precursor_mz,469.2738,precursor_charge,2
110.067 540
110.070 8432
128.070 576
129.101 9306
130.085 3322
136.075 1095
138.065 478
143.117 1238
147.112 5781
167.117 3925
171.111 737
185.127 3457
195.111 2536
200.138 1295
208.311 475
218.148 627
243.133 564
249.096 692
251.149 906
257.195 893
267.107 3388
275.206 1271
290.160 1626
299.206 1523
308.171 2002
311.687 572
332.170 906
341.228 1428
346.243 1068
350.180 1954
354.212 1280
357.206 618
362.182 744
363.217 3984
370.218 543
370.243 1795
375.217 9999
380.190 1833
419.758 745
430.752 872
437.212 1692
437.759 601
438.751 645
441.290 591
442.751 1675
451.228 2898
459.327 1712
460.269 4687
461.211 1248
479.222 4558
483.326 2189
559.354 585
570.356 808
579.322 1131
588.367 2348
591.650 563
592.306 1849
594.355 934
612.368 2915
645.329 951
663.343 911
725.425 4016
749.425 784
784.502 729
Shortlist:
1) [+42.0106]-GLHEIAKK | good, 85%
2) something else | speculative, 15%
Mods: acetylation on the N-terminus | Calculated mass: 936.5393 Da | Precursor error: -6.6 ppm | Order taken from the database: none
Fragment ions: y1 147.112, y2 275.206, y3 346.243, y4 459.327, y5 588.367, y6 725.425, y6++ 363.217, y7++ 419.758, b3 350.180, b4 479.222, b5 592.306, b6 663.343, y1-H2O 129.101, y1-NH3 130.085, y2-H2O 257.195, y5-H2O 570.356, y6-H2O++ 354.212, b2-H2O 195.111, b4-H2O 461.211, b6-H2O 645.329, a2 185.127, a4 451.228, precursor-H2O++ 460.269, internal AK 200.138, internal EI 243.133, internal HE-H2O 249.096, internal LH 251.149, internal HE 267.107, internal LHE-H2O 362.182, internal LHE 380.190, immonium H 110.070

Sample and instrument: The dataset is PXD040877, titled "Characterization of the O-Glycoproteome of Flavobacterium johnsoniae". Derived from Flavobacterium johnsoniae UW101. Digest: trypsin. MS/MS acquired on Orbitrap Fusion Lumos.